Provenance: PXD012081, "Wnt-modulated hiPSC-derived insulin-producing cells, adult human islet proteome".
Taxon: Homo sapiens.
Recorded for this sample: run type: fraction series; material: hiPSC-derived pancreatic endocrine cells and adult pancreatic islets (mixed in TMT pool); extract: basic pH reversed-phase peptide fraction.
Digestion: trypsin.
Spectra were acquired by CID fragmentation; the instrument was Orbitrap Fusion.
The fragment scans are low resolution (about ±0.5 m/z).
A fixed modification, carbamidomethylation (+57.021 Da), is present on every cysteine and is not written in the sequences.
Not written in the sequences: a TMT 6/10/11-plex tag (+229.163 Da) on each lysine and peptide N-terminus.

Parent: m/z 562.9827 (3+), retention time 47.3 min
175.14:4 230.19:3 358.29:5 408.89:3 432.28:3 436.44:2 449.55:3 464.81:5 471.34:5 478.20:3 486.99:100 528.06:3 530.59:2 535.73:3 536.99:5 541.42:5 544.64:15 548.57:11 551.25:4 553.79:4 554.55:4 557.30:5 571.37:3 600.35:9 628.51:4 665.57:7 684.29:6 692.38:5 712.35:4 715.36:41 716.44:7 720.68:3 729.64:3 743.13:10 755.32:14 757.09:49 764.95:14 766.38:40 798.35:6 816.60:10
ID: QLEDTVALRQER
Match confidence: 99%
PTMs: only the fixed ones
Calculated mass: 1685.9263 Da
Share of listed intensity explained: 61%
Bonds covered: 8 of 11
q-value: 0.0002
Source protein: Serine/threonine-protein kinase MRCK beta (CDC42BPB, Q9Y5S2)
Location: 510-521
Precursor neutral mass: 1685.926 Da
Order taken from the database: V6-R9
Peaks accounted for: 486.99 y8^2; 757.09 b11^2; 715.36 b4; 544.64 y9^2; 816.60 b5; 600.35 b3; 665.57 y11^2; 716.44 b4+i; 358.29 b1; 471.34 b2; 692.38 b10^2; 175.14 y1; 628.51 b9^2; 432.28 y3; 436.44 y7^2